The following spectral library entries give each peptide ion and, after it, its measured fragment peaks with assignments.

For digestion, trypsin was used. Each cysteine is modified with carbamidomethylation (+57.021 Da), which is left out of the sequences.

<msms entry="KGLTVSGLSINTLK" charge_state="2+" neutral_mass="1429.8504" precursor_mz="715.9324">
<mass>120.081 129.102 130.065 130.086 147.113 175.118 200.103 205.097 214.285 228.134 231.112 233.165 249.123 260.196 276.134 277.118 299.171 299.207 304.165 375.202 486.303 516.312 621.337 627.345 644.370 706.924 720.405 757.455 828.491 845.507 927.560 932.537 956.577 990.536 1031.609 1054.527 1055.637 1126.656 1132.656 1302.760</mass>
<relInt>409 591 246 228 368 207 221 467 340 209 227 263 478 241 187 383 213 213 564 211 303 201 218 199 332 313 192 337 999 202 592 520 182 435 223 373 220 315 256 230</relInt>
<assignment>"" "y1-18" "" "y1-17" "y1" "" "" "" "" "" "" "" "" "y2" "" "" "" "b3" "" "" "" "y10^2" "" "" "" "parent-18^2" "" "" "" "y8" "" "y9" "b10" "" "y10" "" "" "" "y11" "y13"</assignment>
</msms>
P(correct): 0.99

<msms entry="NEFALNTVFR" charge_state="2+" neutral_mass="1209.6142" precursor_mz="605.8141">
<mass>102.055 110.071 120.081 129.102 133.043 136.075 147.113 159.092 171.076 175.119 181.060 185.055 199.071 201.123 216.097 219.112 226.082 228.134 235.107 244.092 322.186 332.124 374.133 391.160 416.261 421.255 522.302 529.345 530.346 619.317 636.345 715.443 716.446 732.404 749.428 803.441 820.466 863.514 967.534 1106.561</mass>
<relInt>133 106 527 134 86 223 91 61 83 299 100 94 177 68 525 64 302 62 71 545 127 64 109 362 68 75 178 62 65 69 505 99 160 67 684 64 879 104 999 213</relInt>
<assignment>"Imm-E" "" "Imm-F" "" "" "" "" "" "" "y1" "" "" "" "int(TV)" "a2" "int(FA)" "b2-18" "int(LN)" "" "b2" "y2" "" "b3-17" "b3" "" "y3" "y4" "" "" "y5-17" "y5" "" "" "y6-17" "y6" "y7-17" "y7" "" "y8" ""</assignment>
</msms>
P(correct): 0.99

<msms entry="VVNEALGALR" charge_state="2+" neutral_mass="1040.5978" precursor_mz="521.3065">
<mass>110.071 120.081 129.102 136.076 147.113 171.149 175.119 187.144 199.144 201.123 209.056 216.098 226.082 233.092 244.093 248.160 261.087 262.151 278.113 283.104 313.187 315.129 354.140 416.261 418.264 451.197 488.319 529.344 538.261 547.308 600.382 687.418 694.378 729.425 765.414 826.440 843.467 862.433 879.456 942.541</mass>
<relInt>61 204 127 629 86 653 176 66 214 55 50 61 96 123 118 127 65 70 129 80 68 103 53 331 106 62 50 321 58 104 383 79 100 247 197 178 999 60 105 77</relInt>
<assignment>"" "" "" "" "" "a2" "y1" "" "b2" "" "" "int(NE-28)" "int(NE-18)" "" "int(NE)" "" "" "" "" "" "b3" "int(NEA)" "" "y4" "" "" "" "y5" "" "" "y6" "" "" "y7" "" "y8-17" "y8" "" "" "y9"</assignment>
</msms>
P(correct): 0.99

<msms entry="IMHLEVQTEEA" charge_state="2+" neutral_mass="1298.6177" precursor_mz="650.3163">
<mass>101.071 102.055 110.071 129.102 136.076 201.087 201.123 203.103 212.103 213.086 219.097 231.097 241.081 251.150 259.092 288.118 303.326 330.128 360.139 382.190 401.202 426.224 467.280 467.741 479.262 495.273 511.233 532.266 610.301 624.315 686.344 695.388 723.383 740.413 799.432 851.443 934.480 952.494 1063.520 1081.529</mass>
<relInt>94 346 125 86 84 999 86 130 105 132 152 260 241 104 84 112 118 52 107 489 98 94 80 153 75 255 85 131 134 529 290 51 510 74 101 332 257 199 123 162</relInt>
<assignment>"Imm-Q" "Imm-E" "Imm-H" "" "" "y2-18" "" "int(TE-28)" "" "int(TE-18)" "y2" "int(TE)" "int(EE-18)" "int(HL)" "int(EE)" "" "" "y3-18" "int(TEE)" "b3" "" "b7^2" "a4" "b8-18^2" "int(HLEV)" "b4" "int(MHLE)" "b9-18^2" "" "b5" "" "a6" "b6" "" "" "b7" "b8-18" "b8" "b9-18" "b9"</assignment>
</msms>
P(correct): 0.99